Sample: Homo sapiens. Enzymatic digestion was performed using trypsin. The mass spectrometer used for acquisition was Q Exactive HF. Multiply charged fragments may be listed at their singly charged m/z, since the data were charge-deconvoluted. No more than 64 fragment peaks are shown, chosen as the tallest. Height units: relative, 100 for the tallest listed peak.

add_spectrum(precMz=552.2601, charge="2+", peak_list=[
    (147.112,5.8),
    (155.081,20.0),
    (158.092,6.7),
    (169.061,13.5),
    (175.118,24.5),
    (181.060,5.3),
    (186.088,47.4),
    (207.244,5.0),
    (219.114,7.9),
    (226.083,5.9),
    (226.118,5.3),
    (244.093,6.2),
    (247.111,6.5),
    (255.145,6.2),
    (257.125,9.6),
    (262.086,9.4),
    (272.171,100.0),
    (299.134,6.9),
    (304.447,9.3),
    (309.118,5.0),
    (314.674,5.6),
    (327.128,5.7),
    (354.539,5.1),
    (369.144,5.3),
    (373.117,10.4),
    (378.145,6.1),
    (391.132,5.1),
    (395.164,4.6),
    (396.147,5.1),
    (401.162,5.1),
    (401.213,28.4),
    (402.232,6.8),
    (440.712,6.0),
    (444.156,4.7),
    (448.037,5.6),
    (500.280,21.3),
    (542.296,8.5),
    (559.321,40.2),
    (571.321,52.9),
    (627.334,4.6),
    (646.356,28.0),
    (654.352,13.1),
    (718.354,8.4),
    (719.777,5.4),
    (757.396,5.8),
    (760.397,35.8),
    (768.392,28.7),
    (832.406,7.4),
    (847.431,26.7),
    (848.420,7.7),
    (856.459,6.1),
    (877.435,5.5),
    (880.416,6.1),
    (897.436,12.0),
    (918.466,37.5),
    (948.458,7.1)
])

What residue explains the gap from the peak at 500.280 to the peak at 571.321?
Gap: 71.041 | Match: alanine (A) | Residue mass: 71.037

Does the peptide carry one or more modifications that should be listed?
Yes, it is modified: oxidation on M5.

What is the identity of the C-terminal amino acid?
Residue: arginine (R).

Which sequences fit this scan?
AAENM(+15.99)AVEPR
Probability: 99%
Next best: none in contention

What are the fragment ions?
* 175.118 = y1
* 272.171 = y2
* 401.213 = y3
* 500.280 = y4
* 571.321 = y5
* 718.354 = y6
* 832.406 = y7
* 158.092 = y1-NH3
* 255.145 = y2-NH3
* 654.352 = y6-CH4SO
* 897.436 = y8-CH4SO
* 369.144 = b4-NH3

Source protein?
SH3 and multiple ankyrin repeat domains protein 2 (SHANK2, Q9UPX8), residues 784 to 793.

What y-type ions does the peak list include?
y1, y2, y3, y4, y5, y6 and y7.

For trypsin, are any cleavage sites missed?
No missed sites.

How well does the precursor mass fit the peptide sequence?
Against the calculated m/z of 552.2611, the error is -1.9 ppm.